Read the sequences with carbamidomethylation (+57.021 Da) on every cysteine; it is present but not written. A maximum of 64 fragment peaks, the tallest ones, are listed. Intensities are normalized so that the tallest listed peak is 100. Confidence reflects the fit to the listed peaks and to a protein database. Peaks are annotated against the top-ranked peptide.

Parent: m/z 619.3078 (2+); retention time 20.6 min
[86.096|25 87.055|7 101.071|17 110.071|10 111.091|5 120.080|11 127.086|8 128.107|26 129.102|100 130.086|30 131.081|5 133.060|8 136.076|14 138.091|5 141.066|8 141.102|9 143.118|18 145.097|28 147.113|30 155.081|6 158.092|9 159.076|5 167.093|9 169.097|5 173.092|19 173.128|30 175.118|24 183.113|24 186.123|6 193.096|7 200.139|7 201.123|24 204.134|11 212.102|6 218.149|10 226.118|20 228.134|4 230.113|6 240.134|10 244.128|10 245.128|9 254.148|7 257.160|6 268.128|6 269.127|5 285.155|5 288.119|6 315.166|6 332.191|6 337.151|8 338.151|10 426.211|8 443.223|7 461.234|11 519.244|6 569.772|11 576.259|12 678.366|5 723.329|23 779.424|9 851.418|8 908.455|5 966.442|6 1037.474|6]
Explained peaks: {"y1": 147.113, "y2": 218.149, "y3": 332.191, "y4": 461.234, "y5": 576.259, "y6": 723.329, "y7": 851.418, "y7^2": 426.211, "y8": 966.442, "y9": 1037.474, "y9^2": 519.244, "y10^2": 569.772, "b2": 201.123, "y1-H2O": 129.102, "y1-NH3": 130.086, "y2-H2O": 200.139, "y3-NH3": 315.166, "y4-H2O": 443.223, "b2-H2O": 183.113, "b3-H2O": 254.148, "a2": 173.128, "int. TAD": 288.119, "immonium N": 87.055, "immonium F": 120.080}
Candidate: VTADKFDENAK, very strong, 99%
Modified residues: none
Formula: C53H84N14O20
Explained intensity: 49%
Bonds covered: 10 of 10
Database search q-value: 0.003
Neutral mass: 1236.601 Da
Cleavage: one end was not made by the enzyme
Order not fixed by the main ion series: none

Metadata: Recorded for this sample: genotype: wild type. The protease here was trypsin. The fragmentation method was HCD.